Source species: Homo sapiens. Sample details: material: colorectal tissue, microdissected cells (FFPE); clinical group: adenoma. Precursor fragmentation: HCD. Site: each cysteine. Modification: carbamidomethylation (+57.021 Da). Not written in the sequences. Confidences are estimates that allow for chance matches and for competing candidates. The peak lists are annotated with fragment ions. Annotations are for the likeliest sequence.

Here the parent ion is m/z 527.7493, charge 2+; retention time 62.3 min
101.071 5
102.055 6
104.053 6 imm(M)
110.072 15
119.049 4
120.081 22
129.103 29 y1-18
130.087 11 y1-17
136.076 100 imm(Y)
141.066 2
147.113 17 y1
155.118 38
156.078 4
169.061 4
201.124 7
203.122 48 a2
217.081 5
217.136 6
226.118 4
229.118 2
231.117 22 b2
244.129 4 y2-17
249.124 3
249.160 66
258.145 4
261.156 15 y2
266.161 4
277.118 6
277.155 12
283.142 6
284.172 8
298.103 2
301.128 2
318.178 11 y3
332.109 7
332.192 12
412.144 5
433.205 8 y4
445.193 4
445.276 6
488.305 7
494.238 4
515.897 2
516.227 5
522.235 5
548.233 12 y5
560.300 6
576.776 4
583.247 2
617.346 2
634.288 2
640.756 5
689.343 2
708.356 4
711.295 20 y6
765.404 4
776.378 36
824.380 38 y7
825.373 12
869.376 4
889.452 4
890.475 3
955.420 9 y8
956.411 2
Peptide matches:
1. VMLYDDGNK 0.99
Monoisotopic mass: 1053.4801 Da
Error: +3.7 ppm
Intensity explained: 48%
Bonds covered: 8 of 8
Source protein: Vasodilator-stimulated phosphoprotein (VASP, P50552)
Residues: 13-21
Residues whose order the peaks leave open: none
Probable second peptide in the scan: YLSEDIANK (2+), giving 277.155 = b2 | 332.192 = y3 | 445.276 = y4 | 689.343 = y6 | 776.378 = y7